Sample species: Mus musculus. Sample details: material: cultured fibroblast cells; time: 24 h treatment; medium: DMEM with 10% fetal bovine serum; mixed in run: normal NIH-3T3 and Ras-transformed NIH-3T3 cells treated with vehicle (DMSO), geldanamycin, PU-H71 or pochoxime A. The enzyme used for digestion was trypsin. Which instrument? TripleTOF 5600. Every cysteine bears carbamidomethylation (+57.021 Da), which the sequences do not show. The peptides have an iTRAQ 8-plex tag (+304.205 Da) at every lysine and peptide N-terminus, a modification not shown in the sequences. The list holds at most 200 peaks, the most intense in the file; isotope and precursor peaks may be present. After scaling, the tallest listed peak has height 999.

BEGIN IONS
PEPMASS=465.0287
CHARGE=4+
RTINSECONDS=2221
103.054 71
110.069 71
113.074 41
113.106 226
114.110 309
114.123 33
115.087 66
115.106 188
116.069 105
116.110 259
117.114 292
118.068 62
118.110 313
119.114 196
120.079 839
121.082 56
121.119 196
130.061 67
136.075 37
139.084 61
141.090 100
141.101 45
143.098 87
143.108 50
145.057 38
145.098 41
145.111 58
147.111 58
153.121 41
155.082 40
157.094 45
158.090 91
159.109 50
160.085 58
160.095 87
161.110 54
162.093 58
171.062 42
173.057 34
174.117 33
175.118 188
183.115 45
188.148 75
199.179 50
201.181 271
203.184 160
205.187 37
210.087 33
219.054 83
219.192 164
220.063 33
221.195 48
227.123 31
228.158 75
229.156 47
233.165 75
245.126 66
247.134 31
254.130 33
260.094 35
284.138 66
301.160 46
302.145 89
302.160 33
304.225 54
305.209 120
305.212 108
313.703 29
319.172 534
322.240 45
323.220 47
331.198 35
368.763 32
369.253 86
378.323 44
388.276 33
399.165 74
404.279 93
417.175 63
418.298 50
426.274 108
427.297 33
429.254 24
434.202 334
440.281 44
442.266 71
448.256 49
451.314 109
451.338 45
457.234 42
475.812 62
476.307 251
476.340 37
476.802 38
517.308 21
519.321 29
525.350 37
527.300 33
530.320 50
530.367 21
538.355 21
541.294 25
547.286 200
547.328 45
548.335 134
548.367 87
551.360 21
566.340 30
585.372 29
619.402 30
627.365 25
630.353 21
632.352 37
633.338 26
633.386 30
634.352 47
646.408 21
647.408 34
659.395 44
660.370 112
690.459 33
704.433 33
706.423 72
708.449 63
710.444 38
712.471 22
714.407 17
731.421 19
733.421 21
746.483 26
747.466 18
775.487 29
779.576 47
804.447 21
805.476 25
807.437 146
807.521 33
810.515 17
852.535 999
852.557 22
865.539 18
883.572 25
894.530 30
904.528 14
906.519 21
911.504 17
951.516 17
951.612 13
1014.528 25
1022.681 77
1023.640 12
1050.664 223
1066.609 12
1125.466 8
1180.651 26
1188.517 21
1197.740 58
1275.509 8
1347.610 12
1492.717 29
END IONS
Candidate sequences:
1. KDVVFLIDGSR 99%
PTMs: only the fixed ones; Precursor error: -6.7 ppm; Bonds covered: 9 of 10; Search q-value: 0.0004; Protein match: Collagen alpha-3(VI) chain (Col6a3, E9PWQ3); Location: 1229-1239
Marked peaks: tag reporter = 113.106; tag reporter = 114.110; tag reporter = 115.106; tag reporter = 116.110; tag reporter = 117.114; tag reporter = 118.110; tag reporter = 119.114; tag reporter = 121.119; y_1-17 = 158.090; int. DG = 173.057; y_1 = 175.118; y_2-17 = 245.126; y_3-18 = 301.160; y_3-17 = 302.145; intact tag = 305.212; y_3 = 319.172; b_1^2 = 369.253; y_4-17 = 417.175; y_4 = 434.202; b_3^2 = 476.307; y_5 = 547.286; b_6-17^2 = 647.408; y_6 = 660.370; b_7^2 = 712.471; y_7 = 807.437; b_2 = 852.535; y_8 = 906.519; b_3 = 951.612; a_4 = 1022.681; b_4 = 1050.664; b_5 = 1197.740